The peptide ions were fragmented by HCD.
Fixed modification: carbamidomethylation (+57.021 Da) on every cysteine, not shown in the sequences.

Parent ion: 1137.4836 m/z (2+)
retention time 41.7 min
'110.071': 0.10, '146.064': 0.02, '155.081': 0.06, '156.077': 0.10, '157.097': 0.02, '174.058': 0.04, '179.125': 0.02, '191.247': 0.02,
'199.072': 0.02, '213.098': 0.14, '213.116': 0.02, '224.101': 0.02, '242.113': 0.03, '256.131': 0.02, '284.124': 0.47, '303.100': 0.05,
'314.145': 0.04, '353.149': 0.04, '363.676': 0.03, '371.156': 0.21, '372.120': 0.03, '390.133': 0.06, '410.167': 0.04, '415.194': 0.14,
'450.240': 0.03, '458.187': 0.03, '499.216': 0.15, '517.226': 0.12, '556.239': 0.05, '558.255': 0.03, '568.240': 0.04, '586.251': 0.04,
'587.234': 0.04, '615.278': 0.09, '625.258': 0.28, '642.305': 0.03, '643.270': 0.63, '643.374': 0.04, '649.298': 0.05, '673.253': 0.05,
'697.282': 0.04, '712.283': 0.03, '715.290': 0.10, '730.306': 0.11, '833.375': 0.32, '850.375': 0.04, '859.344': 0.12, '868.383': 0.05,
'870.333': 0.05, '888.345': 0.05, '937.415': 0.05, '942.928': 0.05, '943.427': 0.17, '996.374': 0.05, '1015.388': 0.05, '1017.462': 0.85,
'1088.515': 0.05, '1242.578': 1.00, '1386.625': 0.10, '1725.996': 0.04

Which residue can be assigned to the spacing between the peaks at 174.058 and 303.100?
A gap of 129.042 fits glutamate (E), residue mass 129.043.

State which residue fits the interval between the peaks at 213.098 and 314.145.
Observed 101.047, residue mass 101.048, matched to threonine (T).

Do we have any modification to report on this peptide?
Yes. To report: acetylation on the N-terminus.

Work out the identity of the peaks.
* 156.08 = y1 +H
* 213.10 = y2 +G
* 314.15 = y3 +T
* 415.19 = y4 +T
* 649.30 = y6 +SF
* 833.38 = y8 +PS
* 1017.46 = y10 +PS
* 1088.52 = y11 +A
* 1242.58 = y13 +PG
* 1386.63 = y15 +GS
* 942.93 = y21²⁺
* 174.06 = b1 +(ac)-M
* 303.10 = b2 +E
* 390.13 = b3 +S
* 673.25 = b6 +PGE
* 888.35 = b9 +SGA
* 372.12 = b3-H2O
* 870.33 = b9-H2O
* 146.06 = a1
* 155.08 = int. PG
* 224.10 = int. SPG-H2O
* 242.11 = int. SPG
* 256.13 = int. APS
* 284.12 = int. PGE
* 371.16 = int. ESPG
* 499.22 = int. PGESGA
* 110.07 = imm H

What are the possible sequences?
(ac)-MESPGESGAGSPGAPSPSSFTTGH
Match confidence: confident
Next best: n/a